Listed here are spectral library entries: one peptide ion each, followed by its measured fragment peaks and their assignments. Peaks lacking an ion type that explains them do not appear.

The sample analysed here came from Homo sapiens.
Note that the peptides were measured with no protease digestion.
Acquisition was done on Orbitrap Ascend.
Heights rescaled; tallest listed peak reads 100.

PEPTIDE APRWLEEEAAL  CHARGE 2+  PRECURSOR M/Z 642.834
• 132.102 7 (y1)
• 203.139 14 (y2)
• 241.082 2 (internal EE-H2O)
• 259.093 3 (internal EE)
• 312.118 5 (internal EEA-H2O)
• 330.130 2 (internal EEA)
• 577.287 3 (b10 2+)
• 596.369 2 (a5)
• 624.362 7 (b5)
• 682.366 7 (internal PRWLE)
• 753.406 16 (b6)
• 811.414 2 (internal PRWLEE)
• 882.450 23 (b7)
• 983.491 13 (a8)
• 993.475 13 (b8-H2O)
• 1011.490 100 (b8)
• 1054.532 23 (a9)
• 1064.515 6 (b9-H2O)
• 1082.527 95 (b9)
• 1125.571 6 (a10)
• 1153.563 26 (b10)
How sure: 0.99

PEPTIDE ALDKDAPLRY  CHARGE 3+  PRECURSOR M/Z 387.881
• 136.076 9 (imm(Y))
• 157.134 27 (a2)
• 244.130 9 (internal DK)
• 338.183 7 (y2)
• 359.157 9 (internal DKD)
• 451.266 38 (y3)
• 543.278 12 (b5)
• 548.320 100 (y4)
• 614.314 6 (b6)
• 619.356 55 (y5)
• 734.384 65 (y6)
• 845.455 6 (y7-NH3)
• 862.475 20 (y7)
• 977.507 21 (y8)
• 1090.588 5 (y9)
How sure: 0.99

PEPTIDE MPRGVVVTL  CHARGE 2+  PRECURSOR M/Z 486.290
• 132.102 8 (y1)
• 173.129 2 (internal VT-CO)
• 201.124 4 (internal VT)
• 215.139 6 (y2-H2O)
• 233.150 42 (y2)
• 314.208 2 (y3-H2O)
• 332.219 2 (y3)
• 385.202 1 (b3)
• 509.321 4 (internal PRGVV)
• 513.297 3 (a5)
• 541.292 8 (b5)
• 608.389 7 (internal PRGVVV)
• 612.366 15 (a6)
• 640.361 50 (b6)
• 711.434 41 (a7)
• 739.429 100 (b7)
• 812.482 10 (a8)
• 822.463 17 (b8-H2O)
• 840.472 36 (b8)
How sure: 0.99

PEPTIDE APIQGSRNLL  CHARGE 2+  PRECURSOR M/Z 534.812
• 141.102 18 (a2)
• 169.097 11 (b2)
• 183.149 14 (internal PI-CO)
• 211.145 4 (internal PI)
• 242.150 2 (internal IQ)
• 264.172 2 (b3-H2O)
• 282.181 5 (b3)
• 339.203 7 (internal PIQ)
• 410.240 6 (b4)
• 526.302 3 (parent-NH3 2+)
• 602.362 6 (y5)
• 659.384 60 (y6)
• 769.435 10 (y7-H2O)
• 770.417 17 (y7-NH3)
• 787.443 92 (y7)
• 807.412 2 (b8-NH3)
• 824.434 15 (b8)
• 900.527 67 (y8)
• 909.530 23 (a9)
• 937.527 19 (b9)
• 980.557 11 (y9-NH3)
• 997.584 72 (y9)
• 1068.613 100 (parent)
How sure: 0.99

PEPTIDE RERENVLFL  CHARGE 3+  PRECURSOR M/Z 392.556
• 120.081 41 (imm(F))
• 132.102 11 (y1)
• 279.171 6 (y2)
• 286.152 4 (b2)
• 334.659 3 (b5-NH3 2+)
• 668.312 4 (b5-NH3)
• 685.336 20 (b5)
• 756.411 88 (a6)
• 767.380 5 (b6-NH3)
• 784.404 4 (b6)
• 869.495 84 (a7)
• 880.461 3 (b7-NH3)
• 897.487 100 (b7)
• 1016.564 60 (a8)
• 1044.558 54 (b8)
How sure: 0.99